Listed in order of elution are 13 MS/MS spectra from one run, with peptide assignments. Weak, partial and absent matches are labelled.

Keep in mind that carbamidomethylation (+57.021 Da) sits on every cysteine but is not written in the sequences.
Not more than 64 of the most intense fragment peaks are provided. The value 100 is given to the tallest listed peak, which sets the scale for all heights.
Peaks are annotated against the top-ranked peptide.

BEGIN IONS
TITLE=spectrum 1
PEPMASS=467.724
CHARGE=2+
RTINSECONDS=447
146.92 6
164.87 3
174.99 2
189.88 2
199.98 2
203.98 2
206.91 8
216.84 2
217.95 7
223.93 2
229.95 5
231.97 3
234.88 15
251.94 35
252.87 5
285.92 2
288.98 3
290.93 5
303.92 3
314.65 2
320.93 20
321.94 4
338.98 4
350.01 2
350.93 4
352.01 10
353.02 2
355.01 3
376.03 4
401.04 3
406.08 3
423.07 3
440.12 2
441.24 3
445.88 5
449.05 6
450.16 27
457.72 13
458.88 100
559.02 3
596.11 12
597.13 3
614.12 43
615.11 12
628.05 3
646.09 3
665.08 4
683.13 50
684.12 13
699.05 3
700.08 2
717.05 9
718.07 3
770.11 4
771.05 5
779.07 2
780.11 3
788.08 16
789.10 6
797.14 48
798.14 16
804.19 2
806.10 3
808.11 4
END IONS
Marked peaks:
m/z 458.88: p-H2O^2+
m/z 683.13: y7
m/z 797.14: y8
m/z 251.94: b2
m/z 320.93: b3-H2O
m/z 798.14: y8 M+1
m/z 788.08: b8
m/z 234.88: b2-NH3
m/z 684.12: y7 M+1
m/z 596.11: y6
m/z 717.05: b7
m/z 217.95: y2
m/z 789.10: b8 M+1
m/z 146.92: y1
m/z 771.05: b8-NH3
m/z 665.08: y7-H2O
m/z 376.03: y4
m/z 338.98: b3
m/z 770.11: b8-H2O
m/z 699.05: b7-H2O
m/z 628.05: b6-H2O
m/z 559.02: b5
m/z 597.13: y6 M+1
m/z 718.07: b7 M+1
m/z 288.98: y3
m/z 646.09: b6
m/z 223.93: a2
m/z 199.98: y2-H2O
Suggested sequence: HNSGYSAAK, 0.99
Modified residues: none | Explained intensity: 66% | Order taken from the database: G4-Y5

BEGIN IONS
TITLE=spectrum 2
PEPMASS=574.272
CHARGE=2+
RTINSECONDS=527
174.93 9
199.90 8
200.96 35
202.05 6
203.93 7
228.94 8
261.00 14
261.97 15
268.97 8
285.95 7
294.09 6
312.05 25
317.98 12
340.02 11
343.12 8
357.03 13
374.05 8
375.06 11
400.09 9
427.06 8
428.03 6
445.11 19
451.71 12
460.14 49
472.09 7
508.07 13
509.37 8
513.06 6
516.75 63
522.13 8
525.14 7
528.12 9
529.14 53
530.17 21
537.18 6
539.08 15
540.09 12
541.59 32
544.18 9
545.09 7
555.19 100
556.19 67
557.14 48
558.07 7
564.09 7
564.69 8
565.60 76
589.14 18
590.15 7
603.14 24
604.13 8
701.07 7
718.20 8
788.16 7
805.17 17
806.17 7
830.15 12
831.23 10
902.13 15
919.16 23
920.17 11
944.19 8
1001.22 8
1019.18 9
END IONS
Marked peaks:
m/z 516.75: y9^2+
m/z 460.14: y8^2+
m/z 200.96: a2
m/z 603.14: y5
m/z 919.16: y8
m/z 805.17: y7
m/z 902.13: y8-NH3
m/z 830.15: b7
m/z 317.98: y3
m/z 920.17: y8 M+1
m/z 528.12: b5-NH3
m/z 944.19: b8
m/z 1001.22: b9
m/z 228.94: b2
m/z 604.13: y5 M+1
m/z 718.20: y6
m/z 343.12: b3
m/z 788.16: y7-NH3
m/z 806.17: y7 M+1
m/z 203.93: y2
Suggested sequence: DINSDRENGK, 0.99
Modified residues: none | Explained intensity: 31% | Order taken from the database: R6-E7

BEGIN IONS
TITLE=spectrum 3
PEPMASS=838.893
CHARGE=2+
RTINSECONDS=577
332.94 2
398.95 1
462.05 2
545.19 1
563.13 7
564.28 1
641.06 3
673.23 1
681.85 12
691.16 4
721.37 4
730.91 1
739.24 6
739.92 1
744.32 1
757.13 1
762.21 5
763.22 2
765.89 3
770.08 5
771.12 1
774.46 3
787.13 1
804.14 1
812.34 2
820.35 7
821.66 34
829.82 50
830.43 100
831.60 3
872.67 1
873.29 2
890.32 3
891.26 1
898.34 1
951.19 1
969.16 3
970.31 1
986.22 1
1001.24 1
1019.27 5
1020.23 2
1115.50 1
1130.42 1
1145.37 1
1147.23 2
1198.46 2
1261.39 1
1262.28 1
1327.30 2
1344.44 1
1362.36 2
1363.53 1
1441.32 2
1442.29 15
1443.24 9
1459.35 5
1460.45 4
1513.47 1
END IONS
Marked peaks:
m/z 829.82: p-H2O^2+
m/z 1442.29: b13-NH3
m/z 681.85: y12^2+
m/z 1443.24: b13-NH3 M+1
m/z 563.13: y5
m/z 739.24: y13^2+
m/z 762.21: y7
m/z 1019.27: y9
m/z 770.08: b7-NH3
m/z 691.16: y6
m/z 969.16: b9-NH3
m/z 890.32: y8
m/z 641.06: b6-NH3
m/z 332.94: y3
m/z 1441.32: b13-H2O
m/z 763.22: y7 M+1
m/z 462.05: y4
m/z 1020.23: y9 M+1
m/z 986.22: b9
m/z 787.13: b7
m/z 891.26: y8 M+1
m/z 970.31: b9-NH3 M+1
m/z 771.12: b7-NH3 M+1
m/z 564.28: y5 M+1
Suggested sequence: QADTNQEQAKTEDAK, 0.99
Modified residues: none | Explained intensity: 42% | Order taken from the database: Q1-A2, T4-Q6, D13-K15

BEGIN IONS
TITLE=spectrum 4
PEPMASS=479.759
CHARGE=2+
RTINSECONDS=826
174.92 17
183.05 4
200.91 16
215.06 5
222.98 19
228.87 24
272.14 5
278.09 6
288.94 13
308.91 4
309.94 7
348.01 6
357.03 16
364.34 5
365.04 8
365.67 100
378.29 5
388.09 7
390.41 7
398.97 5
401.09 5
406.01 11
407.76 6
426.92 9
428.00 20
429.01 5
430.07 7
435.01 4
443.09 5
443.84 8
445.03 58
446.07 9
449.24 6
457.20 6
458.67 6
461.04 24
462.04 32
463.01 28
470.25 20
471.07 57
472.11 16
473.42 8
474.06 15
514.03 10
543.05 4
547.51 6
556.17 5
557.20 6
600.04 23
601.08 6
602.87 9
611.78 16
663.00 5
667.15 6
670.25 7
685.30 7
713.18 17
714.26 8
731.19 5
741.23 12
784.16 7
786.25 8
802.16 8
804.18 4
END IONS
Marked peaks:
m/z 365.67: y6^2+
m/z 445.03: y3
m/z 228.87: b2
m/z 713.18: y6-NH3
m/z 174.92: y1
m/z 200.91: a2
m/z 288.94: y2
m/z 514.03: b5
m/z 446.07: y3 M+1
m/z 714.26: y6-NH3 M+1
m/z 430.07: y7^2+
m/z 784.16: b7
m/z 670.25: b6
m/z 398.97: b4
m/z 543.05: y4-NH3
Suggested sequence: VEIGDRNR, 0.99
Modified residues: none | Explained intensity: 37% | Order taken from the database: I3-G4

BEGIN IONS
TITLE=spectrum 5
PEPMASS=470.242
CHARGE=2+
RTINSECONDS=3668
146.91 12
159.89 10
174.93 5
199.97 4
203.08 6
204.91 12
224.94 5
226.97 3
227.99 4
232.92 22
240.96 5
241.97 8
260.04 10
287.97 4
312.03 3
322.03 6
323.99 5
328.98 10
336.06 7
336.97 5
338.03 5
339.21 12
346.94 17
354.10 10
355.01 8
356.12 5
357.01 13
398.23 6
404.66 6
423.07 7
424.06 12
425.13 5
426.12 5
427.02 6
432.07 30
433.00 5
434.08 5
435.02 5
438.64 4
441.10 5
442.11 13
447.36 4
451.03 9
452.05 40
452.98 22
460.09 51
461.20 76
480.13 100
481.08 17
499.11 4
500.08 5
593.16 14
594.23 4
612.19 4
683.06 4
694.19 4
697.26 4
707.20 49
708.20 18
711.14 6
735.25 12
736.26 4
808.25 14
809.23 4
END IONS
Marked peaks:
m/z 480.13: y4
m/z 461.20: p-H2O^2+
m/z 460.09: b4
m/z 707.20: y6
m/z 432.07: a4
m/z 232.92: b2
m/z 708.20: y6 M+1
m/z 346.94: b3
m/z 481.08: y4 M+1
m/z 593.16: y5
m/z 808.25: y7
m/z 442.11: b4-H2O
m/z 204.91: a2
m/z 354.10: y6^2+
m/z 328.98: b3-H2O
m/z 423.07: y3
m/z 322.03: y2
m/z 174.93: y1
m/z 500.08: b5-NH3
m/z 809.23: y7 M+1
m/z 499.11: b5-H2O
m/z 594.23: y5 M+1
Suggested sequence: MTNIGTFR, 0.99
Modified residues: none | Explained intensity: 61% | Order taken from the database: none

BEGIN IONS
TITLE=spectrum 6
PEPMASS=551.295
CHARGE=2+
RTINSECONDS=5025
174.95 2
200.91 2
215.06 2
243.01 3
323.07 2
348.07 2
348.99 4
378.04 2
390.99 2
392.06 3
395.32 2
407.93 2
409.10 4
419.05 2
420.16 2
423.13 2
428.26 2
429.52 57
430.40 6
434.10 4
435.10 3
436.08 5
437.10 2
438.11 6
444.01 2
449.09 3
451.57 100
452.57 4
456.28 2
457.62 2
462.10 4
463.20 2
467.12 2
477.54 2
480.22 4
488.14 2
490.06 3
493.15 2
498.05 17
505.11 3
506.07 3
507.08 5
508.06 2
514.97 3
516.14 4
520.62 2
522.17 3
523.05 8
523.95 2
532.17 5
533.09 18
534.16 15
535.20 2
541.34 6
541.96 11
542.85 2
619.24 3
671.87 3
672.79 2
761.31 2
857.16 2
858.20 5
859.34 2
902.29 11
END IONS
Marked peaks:
m/z 451.57: y3
m/z 452.57: y3 M+1
Suggested sequence: QKGHAELYR, 0.35

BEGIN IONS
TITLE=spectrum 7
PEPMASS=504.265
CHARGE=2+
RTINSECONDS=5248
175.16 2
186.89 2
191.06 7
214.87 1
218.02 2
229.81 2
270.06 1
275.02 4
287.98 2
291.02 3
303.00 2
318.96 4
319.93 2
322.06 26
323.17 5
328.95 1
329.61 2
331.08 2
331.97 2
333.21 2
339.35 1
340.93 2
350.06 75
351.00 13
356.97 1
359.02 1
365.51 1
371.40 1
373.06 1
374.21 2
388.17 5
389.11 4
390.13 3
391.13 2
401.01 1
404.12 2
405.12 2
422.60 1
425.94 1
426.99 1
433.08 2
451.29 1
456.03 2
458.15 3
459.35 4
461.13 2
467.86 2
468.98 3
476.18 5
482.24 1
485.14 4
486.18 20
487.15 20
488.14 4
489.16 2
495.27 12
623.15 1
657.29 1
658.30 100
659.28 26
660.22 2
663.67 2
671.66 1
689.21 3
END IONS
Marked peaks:
m/z 658.30: y6
m/z 350.06: b2
m/z 322.06: a2
m/z 659.28: y6 M+1
m/z 351.00: b2 M+1
m/z 495.27: p-H2O^2+
m/z 689.21: b5
m/z 218.02: y2
Suggested sequence: YWPELTAK, 0.85
Modified residues: none | Explained intensity: 61% | Order taken from the database: Y1-W2, P3-L5, A7-K8

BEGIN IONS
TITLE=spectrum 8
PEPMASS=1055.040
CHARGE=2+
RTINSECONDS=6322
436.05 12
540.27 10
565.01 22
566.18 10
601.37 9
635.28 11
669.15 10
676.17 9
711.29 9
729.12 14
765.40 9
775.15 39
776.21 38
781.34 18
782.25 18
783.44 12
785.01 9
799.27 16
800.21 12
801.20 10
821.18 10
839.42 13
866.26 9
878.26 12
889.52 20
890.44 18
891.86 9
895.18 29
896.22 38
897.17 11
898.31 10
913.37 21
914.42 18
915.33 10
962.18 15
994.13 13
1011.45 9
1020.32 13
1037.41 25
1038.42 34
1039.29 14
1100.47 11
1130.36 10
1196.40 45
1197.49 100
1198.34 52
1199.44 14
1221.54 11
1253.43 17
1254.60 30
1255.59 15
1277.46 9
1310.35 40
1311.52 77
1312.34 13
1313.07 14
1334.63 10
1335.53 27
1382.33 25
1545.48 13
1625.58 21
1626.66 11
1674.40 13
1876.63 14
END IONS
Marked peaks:
m/z 1196.40: y11
m/z 1310.35: y13
m/z 775.15: y7
m/z 896.22: b10-NH3
m/z 895.18: b10-H2O
m/z 565.01: y5
m/z 913.37: b10
m/z 781.34: b8-H2O
m/z 1253.43: y12
m/z 799.27: b8
m/z 436.05: y4
m/z 897.17: b10-NH3 M+1
m/z 1334.63: b14
m/z 566.18: y5 M+1
m/z 711.29: b7-NH3
Suggested sequence: AATLQDQAGGPPLNPIEMASK, 0.90
Modified residues: none | Explained intensity: 27% | Order taken from the database: A1-A8, P11-N14, P15-I16, M18-K21

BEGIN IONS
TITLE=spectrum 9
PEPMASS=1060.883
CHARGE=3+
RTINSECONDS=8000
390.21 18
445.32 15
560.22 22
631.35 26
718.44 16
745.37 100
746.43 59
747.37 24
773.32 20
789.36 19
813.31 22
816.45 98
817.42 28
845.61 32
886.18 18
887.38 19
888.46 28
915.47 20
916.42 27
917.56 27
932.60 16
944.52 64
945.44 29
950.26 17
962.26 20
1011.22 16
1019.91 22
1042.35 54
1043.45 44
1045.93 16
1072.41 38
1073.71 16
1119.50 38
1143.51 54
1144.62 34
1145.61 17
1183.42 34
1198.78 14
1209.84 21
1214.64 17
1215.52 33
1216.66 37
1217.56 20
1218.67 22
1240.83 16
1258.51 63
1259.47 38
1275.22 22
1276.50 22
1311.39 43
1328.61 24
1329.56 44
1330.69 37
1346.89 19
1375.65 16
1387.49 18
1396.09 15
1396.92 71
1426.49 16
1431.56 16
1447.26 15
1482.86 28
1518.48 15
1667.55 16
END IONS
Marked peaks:
m/z 745.37: y8
m/z 816.45: y9
m/z 944.52: y10
m/z 1258.51: y13
m/z 746.43: y8 M+1
m/z 1143.51: y12
m/z 1329.56: y14
m/z 1311.39: b24^2+
m/z 1119.50: b20^2+
m/z 1259.47: y13 M+1
m/z 1072.41: y11
m/z 1330.69: y14 M+1
m/z 1144.62: y12 M+1
m/z 1183.42: b21^2+
m/z 945.44: y10 M+1
m/z 817.42: y9 M+1
m/z 917.56: b16-H2O^2+
m/z 631.35: y7 or b11^2+
m/z 1019.91: b18^2+
m/z 560.22: y6
m/z 1218.67: b22^2+
m/z 962.26: b17^2+
m/z 789.36: b7
m/z 1346.89: b25^2+
m/z 390.21: y4
m/z 1045.93: b19-H2O^2+
m/z 1396.09: b26^2+
Suggested sequence: LLGTQYISKQEYDQALADAQQANAAVTAAK, 0.90
Modified residues: none | Explained intensity: 54% | Order taken from the database: L1-I7, S8-L16, N23-A24, T27-K30

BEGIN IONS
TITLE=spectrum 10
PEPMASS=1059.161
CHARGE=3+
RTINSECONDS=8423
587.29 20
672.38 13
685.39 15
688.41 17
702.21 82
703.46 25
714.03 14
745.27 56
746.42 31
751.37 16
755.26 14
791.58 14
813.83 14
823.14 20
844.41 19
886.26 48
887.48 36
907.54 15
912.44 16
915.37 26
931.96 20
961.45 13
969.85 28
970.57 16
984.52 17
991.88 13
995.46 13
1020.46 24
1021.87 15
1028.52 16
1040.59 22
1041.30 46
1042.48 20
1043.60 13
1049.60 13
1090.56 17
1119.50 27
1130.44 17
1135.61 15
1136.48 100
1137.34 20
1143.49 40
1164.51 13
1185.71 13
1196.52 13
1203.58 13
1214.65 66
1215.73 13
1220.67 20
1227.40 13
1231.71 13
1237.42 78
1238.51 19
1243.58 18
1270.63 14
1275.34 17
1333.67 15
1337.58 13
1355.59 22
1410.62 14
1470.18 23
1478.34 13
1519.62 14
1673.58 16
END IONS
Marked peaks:
m/z 1136.48: b11
m/z 702.21: y7
m/z 1237.42: b12 or b22^2+
m/z 969.85: y17^2+
m/z 1020.46: y18^2+
m/z 1137.34: b11 M+1
m/z 823.14: b15^2+
m/z 587.29: y6-H2O or b6-NH3
m/z 751.37: b7
m/z 813.83: b15-H2O^2+
Suggested sequence: GGVNYLFDNGVTPYFSYSESFEPSSQVGK, 0.60

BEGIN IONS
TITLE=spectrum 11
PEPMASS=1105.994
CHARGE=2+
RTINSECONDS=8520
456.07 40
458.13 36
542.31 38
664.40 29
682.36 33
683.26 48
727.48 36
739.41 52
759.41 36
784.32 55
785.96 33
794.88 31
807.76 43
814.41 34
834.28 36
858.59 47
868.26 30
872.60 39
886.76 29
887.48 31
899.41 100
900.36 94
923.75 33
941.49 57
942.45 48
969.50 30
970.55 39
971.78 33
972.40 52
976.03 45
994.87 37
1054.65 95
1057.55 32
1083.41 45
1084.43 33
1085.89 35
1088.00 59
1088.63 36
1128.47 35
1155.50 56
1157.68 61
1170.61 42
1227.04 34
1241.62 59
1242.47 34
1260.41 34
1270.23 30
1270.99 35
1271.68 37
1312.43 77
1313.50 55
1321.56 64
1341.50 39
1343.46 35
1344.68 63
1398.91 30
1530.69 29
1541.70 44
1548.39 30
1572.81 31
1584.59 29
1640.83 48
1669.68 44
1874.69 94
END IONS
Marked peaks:
m/z 899.41: y7
m/z 1312.43: b12
m/z 1241.62: b11
m/z 784.32: y6
m/z 1313.50: b12 M+1
m/z 739.41: b7
m/z 1083.41: y9
m/z 1669.68: b15
m/z 970.55: y8
m/z 542.31: y4
m/z 1343.46: y11
m/z 1128.47: b10
m/z 1242.47: b11 M+1
m/z 1084.43: y9 M+1
m/z 682.36: b6
m/z 868.26: b8
m/z 664.40: b6-H2O
Suggested sequence: (-17.03)-QQQENAGEMELADLEGFYR, 0.90
Modified residues: cyclisation to pyroglutamate on the N-terminus | Explained intensity: 28% | Order taken from the database: Q1-A6, M9-E10, L14-E15, G16-R19

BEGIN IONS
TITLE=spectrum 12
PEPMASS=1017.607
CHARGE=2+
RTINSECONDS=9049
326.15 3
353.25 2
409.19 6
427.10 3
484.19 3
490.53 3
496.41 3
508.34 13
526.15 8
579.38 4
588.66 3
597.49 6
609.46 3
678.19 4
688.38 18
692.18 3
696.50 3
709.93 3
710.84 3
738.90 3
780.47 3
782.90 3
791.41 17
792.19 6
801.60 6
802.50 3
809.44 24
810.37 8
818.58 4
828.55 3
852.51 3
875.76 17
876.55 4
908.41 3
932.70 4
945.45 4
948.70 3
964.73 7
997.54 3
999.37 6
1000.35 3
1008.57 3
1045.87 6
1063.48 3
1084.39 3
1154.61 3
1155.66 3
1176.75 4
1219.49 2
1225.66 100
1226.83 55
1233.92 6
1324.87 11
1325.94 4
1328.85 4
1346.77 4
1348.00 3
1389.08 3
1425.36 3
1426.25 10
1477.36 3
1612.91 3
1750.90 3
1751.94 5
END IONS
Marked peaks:
m/z 1225.66: y11
m/z 1226.83: y11 M+1
m/z 809.44: b8
m/z 688.38: y6
m/z 791.41: b8-H2O
m/z 1324.87: y12
m/z 1426.25: y13 or b14-H2O
m/z 810.37: b8 M+1
m/z 801.60: y7
m/z 1233.92: b12
m/z 1325.94: y12 M+1
m/z 1328.85: b13-H2O
m/z 932.70: y17^2+
m/z 1346.77: b13
m/z 609.46: b6
m/z 490.53: y4
m/z 496.41: b5
m/z 802.50: y7 M+1
m/z 353.25: a4
Suggested sequence: AVIPDLTVPDLVIPTLMVK, 0.99
Modified residues: none | Explained intensity: 60% | Order taken from the database: A1-V2, I3-D5, P9-V12, P14-T15, L16-K19

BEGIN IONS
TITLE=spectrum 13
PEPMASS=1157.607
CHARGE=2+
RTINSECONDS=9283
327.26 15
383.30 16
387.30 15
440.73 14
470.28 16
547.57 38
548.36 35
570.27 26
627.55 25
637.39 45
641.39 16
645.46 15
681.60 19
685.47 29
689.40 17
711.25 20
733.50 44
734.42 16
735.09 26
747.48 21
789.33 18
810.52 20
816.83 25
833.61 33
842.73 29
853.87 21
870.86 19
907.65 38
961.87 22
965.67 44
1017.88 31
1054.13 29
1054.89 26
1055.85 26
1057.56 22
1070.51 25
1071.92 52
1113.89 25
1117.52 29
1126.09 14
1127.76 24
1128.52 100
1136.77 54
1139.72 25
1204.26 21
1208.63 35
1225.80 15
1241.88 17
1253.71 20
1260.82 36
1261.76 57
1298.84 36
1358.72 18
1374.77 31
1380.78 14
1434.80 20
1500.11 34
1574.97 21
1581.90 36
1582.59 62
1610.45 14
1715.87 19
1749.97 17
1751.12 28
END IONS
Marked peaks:
m/z 733.50: y7
m/z 547.57: y5
m/z 1581.90: b14
m/z 1260.82: y12
m/z 1017.88: y10
m/z 842.73: b7
m/z 1751.12: b16-NH3
m/z 1127.76: y11-H2O
m/z 810.52: y15^2+
m/z 1749.97: b16-H2O
m/z 734.42: y7 M+1
Suggested sequence: (-17.03)-QQTILQM(+15.99)VIDQGQVSVTDLAK, 0.90
Modified residues: cyclisation to pyroglutamate on the N-terminus and oxidation on M7 | Explained intensity: 18% | Order taken from the database: Q1-Q6, V8-I9, D10-Q11, G12-V14, S15-V16, T17-K21

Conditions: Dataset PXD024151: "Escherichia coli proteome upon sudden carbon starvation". This one is from Escherichia coli. Experimental condition: material: cells. enzyme=trypsin. Mass spectrometer LTQ Orbitrap Elite, fragmentation CID. Fragments were measured at unit resolution, so match them within 0.5 m/z.